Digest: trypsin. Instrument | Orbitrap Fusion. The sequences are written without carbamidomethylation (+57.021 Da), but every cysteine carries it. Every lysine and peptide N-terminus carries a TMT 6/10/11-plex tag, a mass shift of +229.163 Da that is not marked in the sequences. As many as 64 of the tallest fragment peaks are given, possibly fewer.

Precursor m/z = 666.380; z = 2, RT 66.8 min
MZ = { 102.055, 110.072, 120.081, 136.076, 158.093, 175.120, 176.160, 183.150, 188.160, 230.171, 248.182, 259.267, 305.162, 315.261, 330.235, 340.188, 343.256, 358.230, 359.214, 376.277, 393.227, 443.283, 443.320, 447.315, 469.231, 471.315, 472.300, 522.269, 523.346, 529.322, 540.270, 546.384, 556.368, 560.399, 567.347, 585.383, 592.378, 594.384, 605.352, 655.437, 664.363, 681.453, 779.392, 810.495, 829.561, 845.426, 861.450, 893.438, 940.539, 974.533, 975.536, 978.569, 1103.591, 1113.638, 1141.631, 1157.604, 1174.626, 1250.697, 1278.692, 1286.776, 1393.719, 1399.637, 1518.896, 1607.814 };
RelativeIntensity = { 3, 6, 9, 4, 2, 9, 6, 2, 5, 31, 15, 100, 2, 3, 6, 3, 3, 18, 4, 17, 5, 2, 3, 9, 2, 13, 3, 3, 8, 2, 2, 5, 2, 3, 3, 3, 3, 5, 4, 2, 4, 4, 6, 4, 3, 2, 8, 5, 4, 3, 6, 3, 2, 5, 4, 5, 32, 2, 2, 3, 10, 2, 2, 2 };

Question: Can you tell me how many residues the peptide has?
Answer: Peptide length = 9 residues.

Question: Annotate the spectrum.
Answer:
175.120: y1 +R
393.227: y3 +AF
522.269: y4 +E
861.450: y7 +PLE
974.533: y8 +L
358.230: b1 +Q
471.315: b2 +L
681.453: b4 +PL
810.495: b5 +E
158.093: y1-NH3
305.162: y2-NH3
330.235: a1
443.320: a2
102.055: immonium E
120.081: immonium F
230.171: intact tag

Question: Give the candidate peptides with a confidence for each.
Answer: QLPLEEAFR [0.99]

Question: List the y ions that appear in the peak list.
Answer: y1, y3, y4, y7 and y8.